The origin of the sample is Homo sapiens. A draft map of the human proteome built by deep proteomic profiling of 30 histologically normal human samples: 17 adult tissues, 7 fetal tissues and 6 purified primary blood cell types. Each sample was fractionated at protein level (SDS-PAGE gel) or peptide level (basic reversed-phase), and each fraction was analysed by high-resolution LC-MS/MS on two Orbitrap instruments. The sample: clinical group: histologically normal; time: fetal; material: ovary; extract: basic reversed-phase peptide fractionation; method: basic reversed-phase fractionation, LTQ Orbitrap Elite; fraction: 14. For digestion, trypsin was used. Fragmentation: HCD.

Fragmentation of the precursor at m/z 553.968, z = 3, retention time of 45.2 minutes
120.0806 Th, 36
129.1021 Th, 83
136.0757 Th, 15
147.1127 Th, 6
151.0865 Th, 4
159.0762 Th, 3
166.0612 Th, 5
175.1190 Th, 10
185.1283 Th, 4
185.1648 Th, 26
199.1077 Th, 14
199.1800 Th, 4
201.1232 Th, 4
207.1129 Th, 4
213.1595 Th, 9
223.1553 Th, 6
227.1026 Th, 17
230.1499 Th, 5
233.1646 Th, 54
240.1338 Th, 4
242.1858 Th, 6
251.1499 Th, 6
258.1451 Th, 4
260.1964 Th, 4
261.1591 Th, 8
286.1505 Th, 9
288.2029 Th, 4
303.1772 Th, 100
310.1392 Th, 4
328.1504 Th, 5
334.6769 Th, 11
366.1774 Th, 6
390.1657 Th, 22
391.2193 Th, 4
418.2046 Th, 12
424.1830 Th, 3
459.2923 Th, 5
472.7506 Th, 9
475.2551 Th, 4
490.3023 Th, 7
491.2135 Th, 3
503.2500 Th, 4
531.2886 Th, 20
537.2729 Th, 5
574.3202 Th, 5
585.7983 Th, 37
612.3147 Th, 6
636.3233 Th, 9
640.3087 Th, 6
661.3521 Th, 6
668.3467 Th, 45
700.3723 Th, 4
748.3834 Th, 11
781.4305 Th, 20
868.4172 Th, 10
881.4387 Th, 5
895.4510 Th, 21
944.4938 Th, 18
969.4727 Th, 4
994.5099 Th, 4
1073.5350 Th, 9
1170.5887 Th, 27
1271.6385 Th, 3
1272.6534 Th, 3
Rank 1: FIKTPEYLHIDQR
Estimated confidence: 0.99
Chemical formula: C77H118N20O21
Calculated mass: 1658.8780 Da
Share of listed intensity explained: 69%
Backbone bonds with an ion: 11 of 12
Protein's organism: Homo sapiens
Precursor neutral mass: 1658.882 Da
Peak labels: 120.0806 -> imm(F), 136.0757 -> imm(Y), 175.1190 -> y1, 199.1077 -> internal TP, 223.1553 -> internal LH-CO, 227.1026 -> internal PE, 230.1499 -> internal KT, 233.1646 -> a2, 242.1858 -> internal IK, 251.1499 -> internal LH, 261.1591 -> b2, 286.1505 -> y2-NH3, 303.1772 -> y2, 310.1392 -> internal TPE-H2O, 328.1504 -> internal TPE, 334.6769 -> y5^2, 366.1774 -> internal HID, 390.1657 -> internal PEY, 391.2193 -> y6^2, 418.2046 -> y3, 472.7506 -> y7^2, 490.3023 -> b4, 491.2135 -> internal TPEY, 503.2500 -> internal PEYL, 531.2886 -> y4, 537.2729 -> y8^2, 585.7983 -> y9^2, 636.3233 -> y10^2, 640.3087 -> internal PEYLH, 668.3467 -> y5, 700.3723 -> y11^2, 781.4305 -> y6, 944.4938 -> y7, 1073.5350 -> y8, 1170.5887 -> y9, 1271.6385 -> y10